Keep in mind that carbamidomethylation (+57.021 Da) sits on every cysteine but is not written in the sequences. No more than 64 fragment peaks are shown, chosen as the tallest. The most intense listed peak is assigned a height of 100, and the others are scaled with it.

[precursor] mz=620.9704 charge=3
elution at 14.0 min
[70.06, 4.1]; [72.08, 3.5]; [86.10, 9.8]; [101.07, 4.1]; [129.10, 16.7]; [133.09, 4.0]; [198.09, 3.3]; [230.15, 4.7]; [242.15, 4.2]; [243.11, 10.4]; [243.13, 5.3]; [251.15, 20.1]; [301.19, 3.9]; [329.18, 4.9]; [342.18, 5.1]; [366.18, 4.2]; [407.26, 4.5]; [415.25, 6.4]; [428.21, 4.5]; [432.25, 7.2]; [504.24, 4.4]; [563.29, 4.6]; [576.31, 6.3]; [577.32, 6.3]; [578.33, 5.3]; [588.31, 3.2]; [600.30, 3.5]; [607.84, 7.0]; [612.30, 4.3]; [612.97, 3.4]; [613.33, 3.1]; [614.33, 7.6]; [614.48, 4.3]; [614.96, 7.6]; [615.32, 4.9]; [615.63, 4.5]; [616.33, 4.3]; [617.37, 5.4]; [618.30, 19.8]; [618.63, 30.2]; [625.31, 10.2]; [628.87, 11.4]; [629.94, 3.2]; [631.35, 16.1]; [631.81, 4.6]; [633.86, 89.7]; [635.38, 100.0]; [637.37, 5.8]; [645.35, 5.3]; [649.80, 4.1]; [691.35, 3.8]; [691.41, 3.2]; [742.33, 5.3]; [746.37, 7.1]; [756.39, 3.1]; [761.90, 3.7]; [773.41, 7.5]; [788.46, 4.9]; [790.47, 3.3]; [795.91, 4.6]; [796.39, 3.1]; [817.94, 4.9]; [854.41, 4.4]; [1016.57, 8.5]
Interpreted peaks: 432.25 y4; 563.29 y5; 691.35 y6; 854.41 y7; 504.24 b9²⁺; 649.80 b11²⁺; 618.30 b6-H2O; 230.15 a2; 614.96 precursor-H2O³⁺; 70.06 imm. P; 86.10 imm. L/I; 101.07 imm. Q
Ranked matches:
- EKGHSPEEIYQMGLSR 90%
PTMs: none | Molecular formula: C79H125N23O27S | Calculated monoisotopic mass: 1859.8836 Da | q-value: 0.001 | Protein: L-amino-acid oxidase (IL4I1, A0A5F5PJ15) | Residues: 196-211

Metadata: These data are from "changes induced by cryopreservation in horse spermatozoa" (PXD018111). The sample was taken from Equus caballus. Sample details: material: spermatozoa; method: UHPLC-Q-TOF MS/MS, positive mode. Cleaved with trypsin. Fragmentation used: CID.